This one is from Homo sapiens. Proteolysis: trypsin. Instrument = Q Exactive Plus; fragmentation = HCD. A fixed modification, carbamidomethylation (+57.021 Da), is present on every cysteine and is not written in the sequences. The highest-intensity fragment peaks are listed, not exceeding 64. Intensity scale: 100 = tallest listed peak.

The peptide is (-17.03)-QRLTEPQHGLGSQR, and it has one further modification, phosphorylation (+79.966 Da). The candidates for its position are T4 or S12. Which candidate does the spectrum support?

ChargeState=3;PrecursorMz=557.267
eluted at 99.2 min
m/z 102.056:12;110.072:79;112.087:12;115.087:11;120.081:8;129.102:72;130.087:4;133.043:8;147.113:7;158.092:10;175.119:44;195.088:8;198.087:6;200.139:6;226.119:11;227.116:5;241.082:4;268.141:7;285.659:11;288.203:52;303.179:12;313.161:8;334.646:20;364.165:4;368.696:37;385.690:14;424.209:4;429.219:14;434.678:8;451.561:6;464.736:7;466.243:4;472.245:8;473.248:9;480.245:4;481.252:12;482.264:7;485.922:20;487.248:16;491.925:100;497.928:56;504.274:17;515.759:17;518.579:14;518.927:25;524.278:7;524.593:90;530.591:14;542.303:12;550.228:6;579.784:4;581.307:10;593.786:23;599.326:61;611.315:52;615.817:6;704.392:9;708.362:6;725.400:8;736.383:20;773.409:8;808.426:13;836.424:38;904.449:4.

Looking at b9++ at 515.759, b5 at 611.315 and b7 at 836.424, the match is with S12, not with T4. So it is S12: (-17.03)-QRLTEPQHGLGS(+79.97)QR.

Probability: 0.99
Peak identities:
- imm. E, 102.056
- imm. H, 110.072
- imm. R-NH3, 112.087
- y1-NH3, 158.092
- y1, 175.119
- b2, 268.141
- y2, 303.179
- y7-H3PO4++, 368.696
- y4-H3PO4, 429.219
- y9-H3PO4++, 481.252
- b4, 482.264
- b8++, 487.248
- b9++, 515.759
- y5-H3PO4, 542.303
- y6-H3PO4, 599.326
- b5, 611.315
- b6, 708.362
- y7-H3PO4, 736.383
- a7, 808.426
- b7, 836.424